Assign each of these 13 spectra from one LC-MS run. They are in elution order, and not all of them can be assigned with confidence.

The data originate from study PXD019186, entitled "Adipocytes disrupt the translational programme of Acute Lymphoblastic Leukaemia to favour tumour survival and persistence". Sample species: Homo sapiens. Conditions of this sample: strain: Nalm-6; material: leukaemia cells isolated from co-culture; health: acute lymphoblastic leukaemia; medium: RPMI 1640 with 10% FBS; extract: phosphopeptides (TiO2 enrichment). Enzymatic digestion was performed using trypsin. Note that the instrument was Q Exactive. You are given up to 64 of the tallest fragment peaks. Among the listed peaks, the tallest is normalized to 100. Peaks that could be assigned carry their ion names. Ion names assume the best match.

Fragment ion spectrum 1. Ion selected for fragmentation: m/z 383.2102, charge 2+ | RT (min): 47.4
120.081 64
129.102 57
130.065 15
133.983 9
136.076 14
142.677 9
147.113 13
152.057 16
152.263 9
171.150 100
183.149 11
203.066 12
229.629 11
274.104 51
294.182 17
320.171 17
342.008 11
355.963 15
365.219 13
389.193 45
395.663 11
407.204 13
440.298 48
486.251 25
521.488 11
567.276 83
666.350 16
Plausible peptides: no peptide assigned
Measured neutral mass: 764.406 Da

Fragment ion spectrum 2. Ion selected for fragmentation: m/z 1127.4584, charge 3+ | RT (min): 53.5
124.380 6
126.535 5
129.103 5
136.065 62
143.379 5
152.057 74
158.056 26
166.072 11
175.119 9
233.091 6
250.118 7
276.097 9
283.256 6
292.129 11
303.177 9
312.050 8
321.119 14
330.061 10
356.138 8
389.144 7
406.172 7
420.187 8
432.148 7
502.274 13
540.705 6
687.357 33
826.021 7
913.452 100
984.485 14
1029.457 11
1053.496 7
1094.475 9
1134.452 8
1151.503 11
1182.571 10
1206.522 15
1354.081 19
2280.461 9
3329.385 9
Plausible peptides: unknown
Measured neutral mass: 3379.353 Da

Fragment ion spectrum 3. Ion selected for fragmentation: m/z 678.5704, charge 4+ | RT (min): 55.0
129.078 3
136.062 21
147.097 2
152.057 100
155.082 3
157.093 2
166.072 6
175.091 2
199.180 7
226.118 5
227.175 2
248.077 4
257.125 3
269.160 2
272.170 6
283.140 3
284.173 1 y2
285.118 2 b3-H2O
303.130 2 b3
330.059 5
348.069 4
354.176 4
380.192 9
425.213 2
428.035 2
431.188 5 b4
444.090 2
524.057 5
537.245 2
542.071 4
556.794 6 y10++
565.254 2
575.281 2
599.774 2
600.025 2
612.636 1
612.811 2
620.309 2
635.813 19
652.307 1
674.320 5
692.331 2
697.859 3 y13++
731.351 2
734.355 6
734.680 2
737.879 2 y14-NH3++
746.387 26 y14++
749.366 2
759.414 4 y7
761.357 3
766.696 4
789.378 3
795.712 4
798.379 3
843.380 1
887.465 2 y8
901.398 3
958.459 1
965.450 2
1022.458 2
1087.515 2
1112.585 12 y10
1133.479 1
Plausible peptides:
- SSQQPST(+79.97)PQQAPPGQPQQGTFVAHK, probability 0.60
- SSQQPS(+79.97)TPQQAPPGQPQQGTFVAHK, probability 0.30
Positional isomers that this scan does not fully resolve.
Organism: Homo sapiens; Measured neutral mass: 2710.252 Da

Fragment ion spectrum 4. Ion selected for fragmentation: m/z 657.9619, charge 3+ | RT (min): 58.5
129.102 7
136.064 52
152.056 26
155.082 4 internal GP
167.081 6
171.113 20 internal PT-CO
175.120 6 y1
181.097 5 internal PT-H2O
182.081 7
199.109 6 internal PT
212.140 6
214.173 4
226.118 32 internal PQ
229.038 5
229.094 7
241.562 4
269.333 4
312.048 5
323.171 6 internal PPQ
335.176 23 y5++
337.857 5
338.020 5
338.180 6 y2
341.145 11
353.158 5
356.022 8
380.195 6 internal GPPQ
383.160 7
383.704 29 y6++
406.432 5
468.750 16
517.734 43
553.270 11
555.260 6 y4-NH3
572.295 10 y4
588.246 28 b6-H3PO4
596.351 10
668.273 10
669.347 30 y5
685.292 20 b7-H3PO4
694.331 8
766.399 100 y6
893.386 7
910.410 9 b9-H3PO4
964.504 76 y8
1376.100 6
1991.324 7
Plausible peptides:
- YS(+79.97)PSNGPPQPTPPPHYR, probability 0.75
- YSPS(+79.97)NGPPQPTPPPHYR, probability 0.25
Positional isomers that this scan does not fully resolve.
Organism: Homo sapiens; Measured neutral mass: 1970.864 Da

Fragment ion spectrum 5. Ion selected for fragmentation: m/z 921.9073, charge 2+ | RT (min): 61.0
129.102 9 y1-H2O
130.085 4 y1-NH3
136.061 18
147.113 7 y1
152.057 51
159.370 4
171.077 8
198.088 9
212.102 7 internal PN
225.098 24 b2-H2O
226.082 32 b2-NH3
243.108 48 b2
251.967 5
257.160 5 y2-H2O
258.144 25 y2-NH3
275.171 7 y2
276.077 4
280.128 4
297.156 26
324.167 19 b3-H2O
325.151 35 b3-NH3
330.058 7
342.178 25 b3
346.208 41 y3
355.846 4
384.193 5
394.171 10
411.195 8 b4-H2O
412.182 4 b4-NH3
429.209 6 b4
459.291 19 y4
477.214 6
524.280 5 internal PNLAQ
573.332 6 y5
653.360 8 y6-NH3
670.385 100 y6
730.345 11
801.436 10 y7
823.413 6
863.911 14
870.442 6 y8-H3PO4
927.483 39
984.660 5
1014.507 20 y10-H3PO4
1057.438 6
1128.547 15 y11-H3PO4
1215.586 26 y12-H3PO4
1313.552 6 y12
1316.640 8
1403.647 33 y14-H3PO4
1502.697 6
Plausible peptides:
- QNVSTSNSGS(+79.97)MPNLAQK, probability 0.90
- QNVSTSNS(+79.97)GSMPNLAQK, probability 0.10
Positional isomers that this scan does not fully resolve.
Calculated mass: 1841.7979 Da; Precursor error: +1.2 ppm; Share of listed intensity explained: 69%; Backbone bonds with an ion: 11 of 16; Organism: Homo sapiens; Measured neutral mass: 1841.800 Da; Residues the ladder does not order: Q1-N2, S6-S10

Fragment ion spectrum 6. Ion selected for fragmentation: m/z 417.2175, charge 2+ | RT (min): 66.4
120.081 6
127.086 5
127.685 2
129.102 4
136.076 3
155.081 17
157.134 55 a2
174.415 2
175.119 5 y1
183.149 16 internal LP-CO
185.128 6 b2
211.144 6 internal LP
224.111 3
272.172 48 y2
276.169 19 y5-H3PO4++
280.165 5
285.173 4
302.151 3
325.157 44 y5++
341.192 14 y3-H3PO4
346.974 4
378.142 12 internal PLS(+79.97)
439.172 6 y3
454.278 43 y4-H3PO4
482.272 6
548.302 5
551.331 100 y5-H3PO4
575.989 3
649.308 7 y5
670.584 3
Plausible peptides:
- ALPLS(+79.97)PR, probability 0.90
Calculated mass: 832.4208 Da; Precursor error: -0.4 ppm; Share of listed intensity explained: 84%; Backbone bonds with an ion: 4 of 6; Organism: Homo sapiens; Measured neutral mass: 832.420 Da; Residues the ladder does not order: A1-L2, P3-L4

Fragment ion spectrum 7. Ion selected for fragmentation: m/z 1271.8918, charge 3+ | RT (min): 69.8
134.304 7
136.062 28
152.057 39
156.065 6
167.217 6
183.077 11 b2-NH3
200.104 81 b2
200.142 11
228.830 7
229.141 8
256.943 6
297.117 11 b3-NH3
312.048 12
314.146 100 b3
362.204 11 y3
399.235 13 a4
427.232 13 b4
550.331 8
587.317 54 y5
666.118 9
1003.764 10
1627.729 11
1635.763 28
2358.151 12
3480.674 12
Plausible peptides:
- AQNLPDSSPTQNYISMHSSQNVQTQESSS(+79.97)PQSQK, probability 0.30
- AQNLPDSSPTQNYISMHSSQNVQTQES(+79.97)SSPQSQK, probability 0.10
- AQNLPDSSPTQNYISMHSSQNVQTQESS(+79.97)SPQSQK, probability 0.05
- anything else, probability 0.55
Positional isomers that this scan does not fully resolve.
Measured neutral mass: 3812.654 Da

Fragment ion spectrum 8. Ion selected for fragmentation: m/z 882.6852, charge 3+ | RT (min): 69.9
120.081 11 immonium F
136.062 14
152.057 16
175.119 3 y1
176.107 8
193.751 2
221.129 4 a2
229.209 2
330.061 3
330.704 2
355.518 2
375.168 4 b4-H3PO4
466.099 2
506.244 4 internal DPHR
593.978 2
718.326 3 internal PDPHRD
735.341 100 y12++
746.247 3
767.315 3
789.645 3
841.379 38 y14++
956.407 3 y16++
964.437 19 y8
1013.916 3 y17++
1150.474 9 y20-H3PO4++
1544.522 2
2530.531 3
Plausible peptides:
- FTGS(+79.97)FDDDPDPHRDPYGEEVDR, probability 0.90
Calculated mass: 2645.0344 Da; Precursor error: -0.2 ppm; Share of listed intensity explained: 75%; Backbone bonds with an ion: 6 of 21; Organism: Homo sapiens; Measured neutral mass: 2645.034 Da; Residues the ladder does not order: F1-F5, P9-D10, P11-D14, P15-D21

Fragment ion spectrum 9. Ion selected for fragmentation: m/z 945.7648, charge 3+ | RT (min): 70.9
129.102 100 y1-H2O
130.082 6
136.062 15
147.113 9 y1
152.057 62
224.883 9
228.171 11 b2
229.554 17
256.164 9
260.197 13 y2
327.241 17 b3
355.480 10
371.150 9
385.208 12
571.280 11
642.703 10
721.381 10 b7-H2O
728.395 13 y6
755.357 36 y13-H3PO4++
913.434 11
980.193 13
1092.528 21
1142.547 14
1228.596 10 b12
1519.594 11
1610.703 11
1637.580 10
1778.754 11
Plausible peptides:
- VKVEPADSVESSPPS(+79.97)ITHS(+79.97)PQNELK, probability 0.40
- VKVEPADSVESSPPSIT(+79.97)HS(+79.97)PQNELK, probability 0.25
- VKVEPADSVESS(+79.97)PPSITHS(+79.97)PQNELK, probability 0.05
- VKVEPADSVESSPPS(+79.97)IT(+79.97)HSPQNELK, probability 0.05
- anything else, probability 0.25
Positional isomers that this scan does not fully resolve.
Measured neutral mass: 2834.273 Da

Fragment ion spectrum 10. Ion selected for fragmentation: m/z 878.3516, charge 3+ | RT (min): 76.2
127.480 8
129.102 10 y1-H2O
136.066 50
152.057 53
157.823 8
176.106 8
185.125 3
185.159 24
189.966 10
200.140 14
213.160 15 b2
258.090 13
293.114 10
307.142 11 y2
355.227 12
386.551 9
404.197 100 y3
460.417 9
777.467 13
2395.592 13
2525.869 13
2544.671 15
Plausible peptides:
- VLC(+57.02)TRPS(+79.97)GNS(+79.97)AEEYYENVPC(+57.02)K, probability 0.10
- VLC(+57.02)TRPSGNS(+79.97)AEEYY(+79.97)ENVPC(+57.02)K, probability 0.10
- VLC(+57.02)TRPSGNS(+79.97)AEEY(+79.97)YENVPC(+57.02)K, probability 0.10
- VLC(+57.02)TRPS(+79.97)GNSAEEYY(+79.97)ENVPC(+57.02)K, probability 0.05
- anything else, probability 0.65
Positional isomers that this scan does not fully resolve.
Measured neutral mass: 2632.033 Da

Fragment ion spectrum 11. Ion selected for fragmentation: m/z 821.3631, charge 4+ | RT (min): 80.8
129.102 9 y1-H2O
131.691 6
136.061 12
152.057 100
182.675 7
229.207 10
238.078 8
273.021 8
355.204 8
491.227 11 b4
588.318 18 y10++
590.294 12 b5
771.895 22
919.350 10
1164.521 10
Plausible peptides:
- (-17.03)-QLEHVMDSAAEDPQS(+79.97)PKT(+79.97)PPHFQTHLAK, probability 0.35
- (-17.03)-QLEHVMDS(+79.97)AAEDPQS(+79.97)PKTPPHFQTHLAK, probability 0.15
- (-17.03)-QLEHVMDS(+79.97)AAEDPQSPKT(+79.97)PPHFQTHLAK, probability 0.10
- anything else, probability 0.40
Positional isomers that this scan does not fully resolve.
Measured neutral mass: 3281.423 Da

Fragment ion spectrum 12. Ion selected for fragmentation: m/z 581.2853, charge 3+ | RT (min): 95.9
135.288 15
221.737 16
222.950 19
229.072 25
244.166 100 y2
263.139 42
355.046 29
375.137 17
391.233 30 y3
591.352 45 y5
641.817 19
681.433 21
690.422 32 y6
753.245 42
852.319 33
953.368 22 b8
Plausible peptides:
- VT(+79.97)PPEGYEVVTVFPK, probability 0.50
- VTPPEGY(+79.97)EVVTVFPK, probability 0.35
Positional isomers that this scan does not fully resolve.
Organism: Homo sapiens; Measured neutral mass: 1740.834 Da

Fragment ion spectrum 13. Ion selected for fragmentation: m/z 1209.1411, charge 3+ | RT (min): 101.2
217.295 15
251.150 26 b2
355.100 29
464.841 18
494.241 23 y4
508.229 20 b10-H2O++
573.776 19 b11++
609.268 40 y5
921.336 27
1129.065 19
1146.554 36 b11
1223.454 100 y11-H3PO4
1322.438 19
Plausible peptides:
- HLAGYESSSTLMTSELES(+79.97)TSLGDS(+79.97)DEEDTMSR, probability 0.15
- HLAGYESSSTLMTS(+79.97)ELESTSLGDS(+79.97)DEEDTMSR, probability 0.15
- HLAGYESSSTLMTSELESTS(+79.97)LGDS(+79.97)DEEDTMSR, probability 0.10
- HLAGYESSSTLMT(+79.97)SELESTSLGDS(+79.97)DEEDTMSR, probability 0.10
- anything else, probability 0.50
Positional isomers that this scan does not fully resolve.
Measured neutral mass: 3624.401 Da